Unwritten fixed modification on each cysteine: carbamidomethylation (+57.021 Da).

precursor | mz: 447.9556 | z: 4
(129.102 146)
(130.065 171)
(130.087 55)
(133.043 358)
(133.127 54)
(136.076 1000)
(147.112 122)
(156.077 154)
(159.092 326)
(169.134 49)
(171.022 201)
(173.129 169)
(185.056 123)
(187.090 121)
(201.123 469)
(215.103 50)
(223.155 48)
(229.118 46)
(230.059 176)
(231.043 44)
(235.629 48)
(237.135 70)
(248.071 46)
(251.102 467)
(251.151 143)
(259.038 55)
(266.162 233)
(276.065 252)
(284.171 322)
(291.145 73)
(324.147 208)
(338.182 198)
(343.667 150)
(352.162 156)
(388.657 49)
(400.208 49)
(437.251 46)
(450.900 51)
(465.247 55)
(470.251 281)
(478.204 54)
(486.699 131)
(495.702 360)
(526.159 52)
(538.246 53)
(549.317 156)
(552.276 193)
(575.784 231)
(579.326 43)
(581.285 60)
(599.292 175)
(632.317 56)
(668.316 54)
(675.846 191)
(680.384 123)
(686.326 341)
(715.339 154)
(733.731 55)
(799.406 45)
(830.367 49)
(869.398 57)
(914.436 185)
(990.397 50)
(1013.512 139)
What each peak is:
| m/z | ion |
|---|---|
| 129.102 | y1-H2O |
| 130.087 | y1-NH3 |
| 133.043 | a1 |
| 136.076 | Imm-Y |
| 147.112 | y1 |
| 159.092 | Imm-W |
| 173.129 | int(SL-CO) |
| 201.123 | int(SL) |
| 215.103 | int(VD) |
| 223.155 | int(LH-CO) |
| 229.118 | int(DI) |
| 235.629 | y3^2 |
| 237.135 | int(HV) |
| 248.071 | a2 |
| 251.102 | int(YS) |
| 251.151 | int(LH) |
| 266.162 | y2-H2O |
| 276.065 | b2 |
| 284.171 | y2 |
| 291.145 | y4-H2O^2 |
| 324.147 | int(WH) |
| 338.182 | int(SLH) |
| 343.667 | y5^2 |
| 352.162 | int(HVD) |
| 388.657 | b6^2 |
| 400.208 | y6^2 |
| 437.251 | int(SLHV) |
| 450.900 | y11^3 |
| 465.247 | int(LHVD) |
| 470.251 | y3 |
| 486.699 | b8-H2O^2 |
| 495.702 | b8^2 |
| 526.159 | b4 |
| 575.784 | y9^2 |
| 581.285 | y4-H2O |
| 599.292 | y4 |
| 668.316 | y5-H2O |
| 675.846 | y11^2 |
| 686.326 | y5 |
| 799.406 | y6 |
| 914.436 | y7 |
| 990.397 | b8 |
| 1013.512 | y8 |
Putative peptide: CDYSLHVDISEWHK
Probability correct: 99%
Mods: only the fixed ones; Elemental formula: C79H113N21O25S; Calculated monoisotopic mass: 1787.7937 Da; Backbone bonds with an ion: 12 of 13; Source protein: Dihydropyrimidinase-related protein 2 (DPYSL2, Q16555); Protein positions: 133-146; Observed mass: 1787.793 Da; Residues whose order the peaks leave open: C1-D2

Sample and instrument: The analysed material came from Homo sapiens. Sample details: strain: HCA2-hTert; material: primary fibroblasts; genotype: wild type; treatment: heavy SILAC labeling (13C6 Arg, 13C6 Lys); time: 4 days of labeling; medium: SILAC MEM with 15% dialyzed FBS; setting: confluent quiescent culture; fraction: 4. MS/MS fragmentation: HCD.